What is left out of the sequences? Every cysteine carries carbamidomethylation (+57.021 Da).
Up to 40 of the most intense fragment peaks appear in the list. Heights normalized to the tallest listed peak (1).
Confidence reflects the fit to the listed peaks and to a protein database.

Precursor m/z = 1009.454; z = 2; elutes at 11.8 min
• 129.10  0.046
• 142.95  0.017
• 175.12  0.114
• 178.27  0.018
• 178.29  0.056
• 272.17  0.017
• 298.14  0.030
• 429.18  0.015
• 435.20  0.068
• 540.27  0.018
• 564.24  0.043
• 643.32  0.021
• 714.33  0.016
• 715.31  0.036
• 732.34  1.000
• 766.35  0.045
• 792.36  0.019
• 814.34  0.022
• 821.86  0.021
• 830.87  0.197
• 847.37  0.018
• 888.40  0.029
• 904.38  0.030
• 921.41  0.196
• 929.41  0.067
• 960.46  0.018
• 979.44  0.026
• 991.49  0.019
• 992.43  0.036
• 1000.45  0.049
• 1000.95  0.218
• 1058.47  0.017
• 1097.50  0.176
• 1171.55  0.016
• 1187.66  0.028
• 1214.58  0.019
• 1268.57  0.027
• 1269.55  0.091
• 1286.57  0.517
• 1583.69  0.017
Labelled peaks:
175.12 y1+
435.20 y3+
564.24 y4+
732.34 y6+
847.37 y7+
960.46 y8+
1097.50 y9+
766.35 y12++
830.87 y13++
888.40 y14++
643.32 b5+
921.41 b7+
1058.47 b8+
1171.55 b9+
1286.57 b10+
792.36 b13++
714.33 y6-H2O+
715.31 y6-NH3+
821.86 y13-H2O++
904.38 b7-NH3+
1268.57 b10-H2O+
1269.55 b10-NH3+
1000.45 prec-H2O++
1000.95 prec-NH3++
298.14 internal PAE
429.18 internal PAEM
Call: NKDERYDHLDPAEMER - high
Molecular formula: C83H128N26O31S
Theoretical neutral mass: 2016.8960 Da
Bond coverage: 11 of 15
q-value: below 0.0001
Observed mass: 2016.893 Da
Order taken from the database: N1-K2, Y6-D7, P11-A12, M14-E15

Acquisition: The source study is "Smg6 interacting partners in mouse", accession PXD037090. Species sampled: Mus musculus. Adult mouse testis lysate in nondenaturing buffer; IP with anti-SMG6, anti-SMG7 or rabbit IgG on Dynabeads Protein G; washed; nanoLC (C18, 30 min gradient) Orbitrap MS with HCD data-dependent acquisition. Conditions of this sample: material: chromatoid body from testis; genotype: control (Smg6 floxed, Ngn3-Cre negative); extract: DDX4 immunoprecipitation (chromatoid body isolation). The protease used was trypsin. Fragment spectra were generated by HCD and measured on LTQ Orbitrap Elite.